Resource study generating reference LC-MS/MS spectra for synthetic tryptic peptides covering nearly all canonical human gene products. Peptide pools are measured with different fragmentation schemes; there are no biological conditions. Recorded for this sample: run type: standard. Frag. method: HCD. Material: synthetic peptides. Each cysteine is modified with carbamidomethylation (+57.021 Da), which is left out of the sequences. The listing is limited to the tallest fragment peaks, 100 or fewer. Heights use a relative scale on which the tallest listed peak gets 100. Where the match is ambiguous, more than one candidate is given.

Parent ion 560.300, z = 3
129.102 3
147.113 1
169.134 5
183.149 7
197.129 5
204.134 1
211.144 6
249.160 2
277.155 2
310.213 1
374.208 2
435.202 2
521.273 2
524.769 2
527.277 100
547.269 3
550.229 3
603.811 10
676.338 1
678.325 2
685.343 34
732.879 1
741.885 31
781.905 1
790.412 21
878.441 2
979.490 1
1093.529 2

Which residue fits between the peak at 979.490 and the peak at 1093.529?
The observed gap, 114.039, agrees with the residue mass of asparagine (N), 114.043.

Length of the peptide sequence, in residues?
It contains 15 residues.

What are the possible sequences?
1. VPLYLNTSLKDCAGK | 99%

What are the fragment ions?
y14 3+ at 527.277, y12 2+ at 685.343, y13 2+ at 741.885, y14 2+ at 790.412, y11 2+ at 603.811, PL-CO internal at 183.149, PL internal at 211.144, b2 at 197.129, a2 at 169.134, y10 2+ at 547.269, y5 at 550.229, y1-H2O at 129.102, PLY internal at 374.208, y6 at 678.325, LY-CO internal at 249.160, y4 at 435.202, LY internal at 277.155, y10 at 1093.529, y8 at 878.441, y9 at 979.490, y12-H2O 2+ at 676.338, y2 at 204.134, b3 at 310.213, y1 at 147.113, y13-H2O 2+ at 732.879, y14-NH3 2+ at 781.905